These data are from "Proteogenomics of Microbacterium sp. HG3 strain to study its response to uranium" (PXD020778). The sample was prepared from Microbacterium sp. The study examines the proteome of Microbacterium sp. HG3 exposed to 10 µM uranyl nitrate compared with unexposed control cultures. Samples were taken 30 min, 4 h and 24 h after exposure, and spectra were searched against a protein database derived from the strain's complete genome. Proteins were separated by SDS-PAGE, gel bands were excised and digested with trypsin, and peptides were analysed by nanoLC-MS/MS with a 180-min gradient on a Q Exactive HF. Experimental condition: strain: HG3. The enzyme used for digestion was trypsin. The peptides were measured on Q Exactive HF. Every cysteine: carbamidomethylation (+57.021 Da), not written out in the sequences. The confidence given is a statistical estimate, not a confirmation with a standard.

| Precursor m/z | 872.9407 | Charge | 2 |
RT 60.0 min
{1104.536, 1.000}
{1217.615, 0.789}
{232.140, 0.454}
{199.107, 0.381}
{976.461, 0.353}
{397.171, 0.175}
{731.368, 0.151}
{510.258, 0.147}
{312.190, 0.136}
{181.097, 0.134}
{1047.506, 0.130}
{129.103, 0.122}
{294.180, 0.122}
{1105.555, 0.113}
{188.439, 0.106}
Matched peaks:
m/z 232.14: y2
m/z 731.37: y7
m/z 976.46: y10
m/z 1047.51: y11
m/z 1104.54: y12
m/z 1217.62: y13
m/z 397.17: b4-H2O
m/z 510.26: b5-H2O
m/z 181.10: PT-H2O internal
m/z 199.11: PT internal
m/z 294.18: PTI-H2O internal
m/z 312.19: PTI internal
Shortlist:
* SEPTIIGASSAAVDVDGR	90%
Elemental formula: C72H121N21O29 | Calculated monoisotopic mass: 1743.8639 Da | Mass error: +1.7 ppm | Backbone bonds with an ion: 6 of 17 | Neutral mass: 1743.867 Da | Order not shown by the fragments: S1-I5, S9-A11, A12-D16, G17-R18